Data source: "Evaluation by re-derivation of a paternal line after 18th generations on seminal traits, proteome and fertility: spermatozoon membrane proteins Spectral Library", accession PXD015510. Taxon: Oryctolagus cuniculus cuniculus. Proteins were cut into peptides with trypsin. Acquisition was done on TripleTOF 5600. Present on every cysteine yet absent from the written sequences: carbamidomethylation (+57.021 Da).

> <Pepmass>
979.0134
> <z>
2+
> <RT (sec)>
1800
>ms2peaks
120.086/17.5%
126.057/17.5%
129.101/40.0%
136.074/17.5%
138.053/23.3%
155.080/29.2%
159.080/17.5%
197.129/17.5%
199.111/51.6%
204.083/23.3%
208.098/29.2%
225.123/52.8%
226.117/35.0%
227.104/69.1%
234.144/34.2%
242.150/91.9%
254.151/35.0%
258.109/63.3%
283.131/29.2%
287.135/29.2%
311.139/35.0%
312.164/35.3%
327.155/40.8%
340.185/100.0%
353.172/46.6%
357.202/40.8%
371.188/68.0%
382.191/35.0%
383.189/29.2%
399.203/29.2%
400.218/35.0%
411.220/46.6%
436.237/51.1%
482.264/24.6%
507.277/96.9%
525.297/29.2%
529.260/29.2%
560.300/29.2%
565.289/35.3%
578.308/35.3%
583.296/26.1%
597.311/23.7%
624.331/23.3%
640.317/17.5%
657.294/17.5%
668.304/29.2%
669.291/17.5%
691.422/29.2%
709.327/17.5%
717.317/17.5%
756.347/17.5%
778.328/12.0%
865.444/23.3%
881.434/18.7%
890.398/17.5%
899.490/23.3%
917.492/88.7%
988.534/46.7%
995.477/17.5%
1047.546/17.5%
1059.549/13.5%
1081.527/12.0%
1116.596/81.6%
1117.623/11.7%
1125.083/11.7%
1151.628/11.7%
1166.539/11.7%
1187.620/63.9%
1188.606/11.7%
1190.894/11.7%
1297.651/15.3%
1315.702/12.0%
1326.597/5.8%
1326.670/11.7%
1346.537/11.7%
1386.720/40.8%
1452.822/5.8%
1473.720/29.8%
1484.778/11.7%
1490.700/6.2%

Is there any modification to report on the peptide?
Modifications to report: none.

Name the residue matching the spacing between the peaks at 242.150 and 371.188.
Gap of 129.038 observed, consistent with residue mass 129.043 for glutamate (E).

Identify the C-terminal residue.
Lysine (K).

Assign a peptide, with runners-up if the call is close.
LQELSAQAGAAPELAATTSK 99%

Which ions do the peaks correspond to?
234.144 -> y2 | 436.237 -> y4 | 507.277 -> y5 | 578.308 -> y6 | 917.492 -> y9 | 988.534 -> y10 | 1059.549 -> y11 | 1116.596 -> y12 | 1187.620 -> y13 | 1315.702 -> y14 | 1386.720 -> y15 | 242.150 -> b2 | 371.188 -> b3 | 129.101 -> y1-H2O | 560.300 -> y6-H2O | 899.490 -> y9-H2O | 1297.651 -> y14-H2O | 225.123 -> b2-NH3 | 624.331 -> b6-H2O | 881.434 -> b9-NH3 | 287.135 -> int SAQ | 340.185 -> int PEL | 400.218 -> int LSAQ | 411.220 -> int APEL

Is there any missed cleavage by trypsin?
Zero.